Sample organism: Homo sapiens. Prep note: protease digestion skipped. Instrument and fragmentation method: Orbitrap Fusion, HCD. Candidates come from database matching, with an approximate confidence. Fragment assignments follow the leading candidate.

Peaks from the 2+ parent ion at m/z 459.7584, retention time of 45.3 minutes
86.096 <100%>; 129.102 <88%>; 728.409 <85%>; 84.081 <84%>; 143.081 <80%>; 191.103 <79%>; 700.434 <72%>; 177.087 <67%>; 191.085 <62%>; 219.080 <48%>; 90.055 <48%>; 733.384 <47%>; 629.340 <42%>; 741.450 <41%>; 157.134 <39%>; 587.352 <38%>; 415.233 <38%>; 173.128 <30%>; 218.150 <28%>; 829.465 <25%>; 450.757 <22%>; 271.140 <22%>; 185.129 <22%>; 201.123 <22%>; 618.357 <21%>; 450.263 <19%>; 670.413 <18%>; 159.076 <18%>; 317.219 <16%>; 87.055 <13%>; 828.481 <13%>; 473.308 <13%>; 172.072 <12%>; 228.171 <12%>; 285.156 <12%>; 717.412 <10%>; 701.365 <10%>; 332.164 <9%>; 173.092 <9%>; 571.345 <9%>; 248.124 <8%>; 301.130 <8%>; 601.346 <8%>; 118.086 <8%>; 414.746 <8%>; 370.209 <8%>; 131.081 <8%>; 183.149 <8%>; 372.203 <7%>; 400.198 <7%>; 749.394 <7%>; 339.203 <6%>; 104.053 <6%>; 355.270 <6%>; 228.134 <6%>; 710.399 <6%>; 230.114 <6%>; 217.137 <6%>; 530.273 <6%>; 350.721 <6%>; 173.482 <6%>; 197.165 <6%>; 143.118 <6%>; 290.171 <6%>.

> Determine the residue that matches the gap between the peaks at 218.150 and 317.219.
Spacing 99.069 -> valine (V), residue mass 99.068.

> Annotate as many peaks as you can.
y(1) 90.055
y(2) 218.150
y(3) 317.219
y(5) 473.308
y(6) 587.352
y(7) 700.434
y(7)++ 350.721
b(2) 219.080
b(3) 332.164
b(7) 701.365
b(8) 829.465
b(8)++ 415.233
y(2)-NH3 201.123
a(2) 191.085
precursor-H2O++ 450.757
internal-NGV 271.140
internal-ING 285.156
internal-NGVV 370.209
K-NH3 immonium 84.081
L/I immonium 86.096
N immonium 87.055
M immonium 104.053

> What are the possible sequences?
SMINGVVKA 0.99
Probable second peptide in the scan: KLLESVASA, charge 2, m/z 459.27; its peaks: y(2) 177.087, y(3) 248.124, b(3) 355.270, b(5) 571.345, b(6) 670.413, b(7) 741.450, b(8) 828.481